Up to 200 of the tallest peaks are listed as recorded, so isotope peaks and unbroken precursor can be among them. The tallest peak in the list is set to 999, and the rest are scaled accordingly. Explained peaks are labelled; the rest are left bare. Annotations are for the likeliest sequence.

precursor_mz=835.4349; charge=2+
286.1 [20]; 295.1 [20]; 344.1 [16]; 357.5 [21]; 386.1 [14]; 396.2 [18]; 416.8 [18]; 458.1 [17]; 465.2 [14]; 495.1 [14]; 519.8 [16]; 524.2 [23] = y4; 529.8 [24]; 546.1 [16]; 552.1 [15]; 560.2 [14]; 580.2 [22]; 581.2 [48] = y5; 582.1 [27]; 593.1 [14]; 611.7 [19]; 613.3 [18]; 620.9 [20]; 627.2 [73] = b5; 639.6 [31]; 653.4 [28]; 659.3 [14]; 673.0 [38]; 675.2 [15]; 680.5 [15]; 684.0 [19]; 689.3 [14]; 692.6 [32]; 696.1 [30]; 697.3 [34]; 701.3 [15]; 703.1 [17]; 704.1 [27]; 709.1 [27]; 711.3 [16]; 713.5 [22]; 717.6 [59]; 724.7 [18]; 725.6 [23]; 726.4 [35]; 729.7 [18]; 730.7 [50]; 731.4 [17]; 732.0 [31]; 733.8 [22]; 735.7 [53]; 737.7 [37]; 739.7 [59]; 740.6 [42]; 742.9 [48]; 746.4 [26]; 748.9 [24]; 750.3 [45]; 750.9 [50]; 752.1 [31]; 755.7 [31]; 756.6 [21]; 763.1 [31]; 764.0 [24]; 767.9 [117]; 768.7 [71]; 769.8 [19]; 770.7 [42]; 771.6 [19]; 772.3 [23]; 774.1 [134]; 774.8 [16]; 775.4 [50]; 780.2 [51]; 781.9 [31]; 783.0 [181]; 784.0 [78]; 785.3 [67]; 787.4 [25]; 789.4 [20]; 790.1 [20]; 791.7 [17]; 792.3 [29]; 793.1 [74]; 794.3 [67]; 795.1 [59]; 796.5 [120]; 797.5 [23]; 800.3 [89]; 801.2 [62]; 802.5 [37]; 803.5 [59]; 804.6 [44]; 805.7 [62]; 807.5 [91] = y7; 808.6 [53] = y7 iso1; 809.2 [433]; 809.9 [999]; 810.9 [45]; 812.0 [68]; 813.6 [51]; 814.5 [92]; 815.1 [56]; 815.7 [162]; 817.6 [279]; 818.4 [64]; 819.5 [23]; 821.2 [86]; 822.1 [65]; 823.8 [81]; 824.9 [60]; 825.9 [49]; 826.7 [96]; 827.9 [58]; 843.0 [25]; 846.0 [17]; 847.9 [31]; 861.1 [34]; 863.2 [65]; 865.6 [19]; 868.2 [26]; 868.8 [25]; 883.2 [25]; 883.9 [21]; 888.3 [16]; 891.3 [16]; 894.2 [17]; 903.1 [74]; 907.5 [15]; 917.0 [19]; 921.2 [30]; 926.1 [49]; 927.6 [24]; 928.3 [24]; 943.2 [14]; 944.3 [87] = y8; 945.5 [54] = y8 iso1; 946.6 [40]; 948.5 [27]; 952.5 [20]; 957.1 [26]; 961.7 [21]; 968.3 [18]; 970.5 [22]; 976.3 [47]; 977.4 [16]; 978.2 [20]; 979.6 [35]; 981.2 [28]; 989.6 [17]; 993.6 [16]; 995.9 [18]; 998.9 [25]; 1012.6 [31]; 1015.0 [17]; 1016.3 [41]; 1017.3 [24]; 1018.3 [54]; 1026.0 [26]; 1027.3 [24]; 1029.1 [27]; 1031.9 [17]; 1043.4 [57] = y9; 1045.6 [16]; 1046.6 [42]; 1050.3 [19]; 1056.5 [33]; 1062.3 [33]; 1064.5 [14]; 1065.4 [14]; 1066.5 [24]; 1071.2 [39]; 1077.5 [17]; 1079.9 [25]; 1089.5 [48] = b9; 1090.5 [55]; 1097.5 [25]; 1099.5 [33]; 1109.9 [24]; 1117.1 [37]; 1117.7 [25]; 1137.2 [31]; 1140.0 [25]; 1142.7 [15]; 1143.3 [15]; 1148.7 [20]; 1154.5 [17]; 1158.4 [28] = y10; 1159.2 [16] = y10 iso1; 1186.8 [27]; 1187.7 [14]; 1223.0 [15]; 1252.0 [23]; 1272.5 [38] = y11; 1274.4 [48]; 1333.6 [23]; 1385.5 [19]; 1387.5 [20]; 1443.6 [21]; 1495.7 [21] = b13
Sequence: [+57.0215]-INLNDVHLLGSFDR, probability 0.40

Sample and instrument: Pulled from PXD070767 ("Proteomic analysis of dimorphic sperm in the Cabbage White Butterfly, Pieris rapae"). Organism of origin: Pieris rapae rapae. The sample: health: wild-caught adult male. The proteins had been digested by trypsin. Fragmentation by CID; spectra measured on Orbitrap Fusion Lumos. Fragment m/z values are accurate only to about 0.5.